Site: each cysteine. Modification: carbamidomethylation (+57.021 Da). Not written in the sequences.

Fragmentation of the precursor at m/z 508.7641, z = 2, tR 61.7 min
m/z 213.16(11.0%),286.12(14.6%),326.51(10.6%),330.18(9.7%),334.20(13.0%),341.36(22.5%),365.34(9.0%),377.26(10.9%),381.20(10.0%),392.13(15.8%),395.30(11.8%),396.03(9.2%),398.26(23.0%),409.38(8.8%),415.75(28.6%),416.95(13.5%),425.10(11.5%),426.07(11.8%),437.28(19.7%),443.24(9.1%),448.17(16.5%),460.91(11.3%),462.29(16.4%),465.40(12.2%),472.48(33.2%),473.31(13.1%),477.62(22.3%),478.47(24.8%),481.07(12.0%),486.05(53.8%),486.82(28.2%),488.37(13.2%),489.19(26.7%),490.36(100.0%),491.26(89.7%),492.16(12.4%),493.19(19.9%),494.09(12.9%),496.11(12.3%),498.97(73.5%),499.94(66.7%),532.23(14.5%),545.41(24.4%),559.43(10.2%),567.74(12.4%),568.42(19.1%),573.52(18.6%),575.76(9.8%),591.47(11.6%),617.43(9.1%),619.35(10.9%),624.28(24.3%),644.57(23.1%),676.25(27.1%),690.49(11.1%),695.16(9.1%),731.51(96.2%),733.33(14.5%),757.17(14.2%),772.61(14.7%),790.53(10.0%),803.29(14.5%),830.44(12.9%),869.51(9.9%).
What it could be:
- DAVWFGPPK: 98%
Mods: none
Elemental formula: C50H69N11O12
Calculated mass: 1015.5127 Da
Precursor mass error: +0.9 ppm
Cleavages seen: 5 of 8
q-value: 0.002
Species: Saccharomyces cerevisiae
Neutral mass: 1015.514 Da
Matched peaks: b3 = 286.12 | y3 = 341.36 | y4 = 398.26 | b4 = 472.48 | b4 13C = 473.31 | y5 = 545.41 | b5 = 619.35 | y6 = 731.51 | y7 = 830.44

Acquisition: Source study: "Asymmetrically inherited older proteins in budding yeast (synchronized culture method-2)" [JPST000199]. The material is from Saccharomyces cerevisiae. Conditions of this sample: run type: fraction series; material: daughter cells; time: one synchronized cell cycle from virgin G1 cells; fraction: 7. Peptides were generated by digestion with trypsin. Spectra were acquired on LTQ Orbitrap. MS2 resolution: low (0.5 m/z tolerance).